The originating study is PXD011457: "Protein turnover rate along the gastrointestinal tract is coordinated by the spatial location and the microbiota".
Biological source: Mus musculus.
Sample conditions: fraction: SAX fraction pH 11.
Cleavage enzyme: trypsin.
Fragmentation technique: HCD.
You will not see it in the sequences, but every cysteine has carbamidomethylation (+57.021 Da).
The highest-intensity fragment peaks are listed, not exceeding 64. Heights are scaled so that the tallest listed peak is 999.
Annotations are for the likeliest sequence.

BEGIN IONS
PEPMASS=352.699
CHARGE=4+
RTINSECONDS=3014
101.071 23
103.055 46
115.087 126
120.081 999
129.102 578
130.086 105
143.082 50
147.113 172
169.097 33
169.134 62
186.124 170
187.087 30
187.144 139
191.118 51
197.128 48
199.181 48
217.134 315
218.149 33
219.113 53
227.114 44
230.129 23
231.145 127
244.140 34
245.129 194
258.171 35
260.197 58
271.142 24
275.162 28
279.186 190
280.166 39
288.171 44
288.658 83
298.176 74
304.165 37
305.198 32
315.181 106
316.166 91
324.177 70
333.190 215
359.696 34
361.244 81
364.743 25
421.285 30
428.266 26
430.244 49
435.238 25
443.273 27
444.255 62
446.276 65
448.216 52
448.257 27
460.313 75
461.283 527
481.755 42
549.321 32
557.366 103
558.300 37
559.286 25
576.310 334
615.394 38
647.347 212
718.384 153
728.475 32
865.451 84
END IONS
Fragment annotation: 147.113: y1 +K; 218.149: y2 +A; 461.283: y4 +SR; 231.145: y4 2+; 576.310: y5 +N(deam); 288.658: y5 2+; 647.347: y6 +A; 324.177: y6 2+; 718.384: y7 +A; 359.696: y7 2+; 865.451: y8 +F; 481.755: y9 2+ +P; 446.276: b4; 129.102: y1-H2O; 130.086: y1-NH3; 443.273: y4-H2O; 444.255: y4-NH3; 558.300: y5-H2O; 559.286: y5-NH3; 428.266: b4-H2O; 115.087: int AA-CO; 143.082: int AA; 186.124: int GK; 191.118: int FA-CO; 217.134: int FP-CO; 219.113: int FA; 244.140: int SR; 245.129: int FP; 316.166: int PFA; 333.190: int GKF; 430.244: int GKFP; 120.081: imm(F)
Plausible peptides:
  IGKFPFAAN(deam)SRAK (prob. 99%)
Modifications: deamidation on N9; Chemical formula: C65H102N18O17; Intensity explained: 75%; Bonds covered: 8 of 12; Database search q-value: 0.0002; Species: Mus musculus; Residues whose order the peaks leave open: I1-F4, S10-R11